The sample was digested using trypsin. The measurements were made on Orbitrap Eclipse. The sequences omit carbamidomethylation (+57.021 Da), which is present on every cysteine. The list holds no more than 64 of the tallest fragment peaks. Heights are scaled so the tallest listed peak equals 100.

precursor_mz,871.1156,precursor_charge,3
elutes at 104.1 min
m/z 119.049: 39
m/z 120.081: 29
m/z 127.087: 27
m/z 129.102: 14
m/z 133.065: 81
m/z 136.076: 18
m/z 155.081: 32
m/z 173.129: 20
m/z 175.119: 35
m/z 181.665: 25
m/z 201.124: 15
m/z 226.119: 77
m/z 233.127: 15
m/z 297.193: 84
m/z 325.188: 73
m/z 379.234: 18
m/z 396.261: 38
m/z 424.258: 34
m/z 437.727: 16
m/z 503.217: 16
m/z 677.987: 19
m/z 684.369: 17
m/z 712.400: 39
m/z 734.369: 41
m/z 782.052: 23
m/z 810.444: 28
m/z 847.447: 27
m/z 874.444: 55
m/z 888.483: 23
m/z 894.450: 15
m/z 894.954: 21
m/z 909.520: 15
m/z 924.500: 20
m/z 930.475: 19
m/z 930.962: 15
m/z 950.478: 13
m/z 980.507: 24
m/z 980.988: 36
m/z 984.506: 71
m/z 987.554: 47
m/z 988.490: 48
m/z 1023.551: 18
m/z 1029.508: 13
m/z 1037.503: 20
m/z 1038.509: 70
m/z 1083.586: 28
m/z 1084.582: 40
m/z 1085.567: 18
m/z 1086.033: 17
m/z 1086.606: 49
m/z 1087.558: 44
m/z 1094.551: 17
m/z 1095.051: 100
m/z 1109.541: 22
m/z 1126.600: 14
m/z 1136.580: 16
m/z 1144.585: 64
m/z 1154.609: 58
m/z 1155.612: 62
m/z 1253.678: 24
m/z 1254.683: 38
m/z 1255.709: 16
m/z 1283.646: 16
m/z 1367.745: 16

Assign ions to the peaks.
175.119 [y1], 734.369 [y6], 847.447 [y7], 984.506 [y8], 1083.586 [y9], 1154.609 [y10], 1253.678 [y11], 894.450 [y16^2+], 980.507 [y18^2+], 1094.551 [y20^2+], 155.081 [b2], 226.119 [b3], 325.188 [b4], 424.258 [b5], 1029.508 [y19-NH3^2+], 1086.033 [y20-NH3^2+], 930.475 [b19-H2O^2+], 127.087 [a2], 297.193 [a4], 396.261 [a5], 894.954 [y16^2+ iso1], 1155.612 [y10 iso1]

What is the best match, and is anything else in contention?
GPAVVIDTACSSSLVAVHLACQSLR
ID confidence: 99%

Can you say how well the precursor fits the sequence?
m/z calculated: 871.1159. Resulting error: -0.3 ppm.

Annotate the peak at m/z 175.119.
At m/z 175.119 the ion is y1, which denotes the last residue (R), charge 1+.